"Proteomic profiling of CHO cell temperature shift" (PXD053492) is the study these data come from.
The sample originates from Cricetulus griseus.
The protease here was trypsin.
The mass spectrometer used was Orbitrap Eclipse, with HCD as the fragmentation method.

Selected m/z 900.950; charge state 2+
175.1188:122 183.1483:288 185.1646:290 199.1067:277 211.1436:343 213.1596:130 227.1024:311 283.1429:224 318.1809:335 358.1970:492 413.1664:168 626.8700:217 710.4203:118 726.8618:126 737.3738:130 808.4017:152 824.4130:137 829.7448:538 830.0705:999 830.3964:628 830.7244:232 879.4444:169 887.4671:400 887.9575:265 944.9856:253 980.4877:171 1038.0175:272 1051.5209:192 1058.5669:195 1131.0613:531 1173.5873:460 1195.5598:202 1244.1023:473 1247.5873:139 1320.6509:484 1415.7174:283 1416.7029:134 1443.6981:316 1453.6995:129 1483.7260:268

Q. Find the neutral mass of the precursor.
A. From (m/z − 1.00728) × 2 we get 1799.885 Da.

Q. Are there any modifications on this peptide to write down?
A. The answer is no.

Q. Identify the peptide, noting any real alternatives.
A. GLFYFDNSFRPVPLE
Estimated probability: 99%
Alternative assignments: n/a

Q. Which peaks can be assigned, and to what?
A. y3+ 358.1970; y11+ 1320.6509; y10+ 1173.5873; b3+ 318.1809; b12+ 1443.6981; a12+ 1415.7174; y12+ 1483.7260; y9+ 1058.5669; b10+ 1247.5873; y6+ 710.4203

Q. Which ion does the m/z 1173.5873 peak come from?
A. Peak m/z 1173.5873 -> y10+: the last 10 residues (DNSFRPVPLE), charge 1+.